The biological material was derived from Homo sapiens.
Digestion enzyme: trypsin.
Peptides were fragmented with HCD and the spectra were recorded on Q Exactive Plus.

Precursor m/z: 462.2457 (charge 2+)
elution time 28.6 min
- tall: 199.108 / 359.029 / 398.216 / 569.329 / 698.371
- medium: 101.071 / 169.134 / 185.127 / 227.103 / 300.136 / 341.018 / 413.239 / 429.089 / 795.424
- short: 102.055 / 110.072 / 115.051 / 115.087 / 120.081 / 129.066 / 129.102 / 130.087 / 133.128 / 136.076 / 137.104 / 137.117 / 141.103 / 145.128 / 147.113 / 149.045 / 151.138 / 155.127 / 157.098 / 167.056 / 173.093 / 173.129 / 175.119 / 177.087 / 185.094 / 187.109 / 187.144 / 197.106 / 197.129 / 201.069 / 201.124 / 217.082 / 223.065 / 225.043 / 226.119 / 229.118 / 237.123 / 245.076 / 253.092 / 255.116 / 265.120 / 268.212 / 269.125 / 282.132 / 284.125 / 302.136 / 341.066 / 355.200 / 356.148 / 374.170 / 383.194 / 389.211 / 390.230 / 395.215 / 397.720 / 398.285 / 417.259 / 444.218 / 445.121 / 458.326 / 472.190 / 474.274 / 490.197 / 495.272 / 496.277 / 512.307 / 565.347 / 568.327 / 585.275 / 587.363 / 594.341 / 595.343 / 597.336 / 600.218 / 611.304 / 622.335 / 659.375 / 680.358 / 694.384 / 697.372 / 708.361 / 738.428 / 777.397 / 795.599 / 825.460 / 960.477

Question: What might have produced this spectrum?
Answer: GAPEGVIDR[+10.0083]
Est. probability: 99%

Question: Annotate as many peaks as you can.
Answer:
185.127	y1
413.239	y3
512.307	y4
569.329	y5
698.371	y6
795.424	y7
398.216	y7^2+
129.066	b2
226.119	b3
680.358	y6-H2O
389.211	y7-H2O^2+
101.071	a2
129.102	int GV-CO
157.098	int GV
199.108	int PE-CO
201.124	int ID-CO
227.103	int PE
229.118	int ID
284.125	int PEG
383.194	int PEGV
496.277	int PEGVI
611.304	int PEGVID
102.055	immonium E

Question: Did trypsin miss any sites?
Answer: There are none.

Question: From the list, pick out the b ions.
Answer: b2 and b3.

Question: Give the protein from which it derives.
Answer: Sarcoplasmic/endoplasmic reticulum calcium ATPase 1 (ATP2A1, O14983), residues 516 to 524 (shared; other genes: 1).

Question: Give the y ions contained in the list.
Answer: y1, y3, y4, y5, y6 and y7.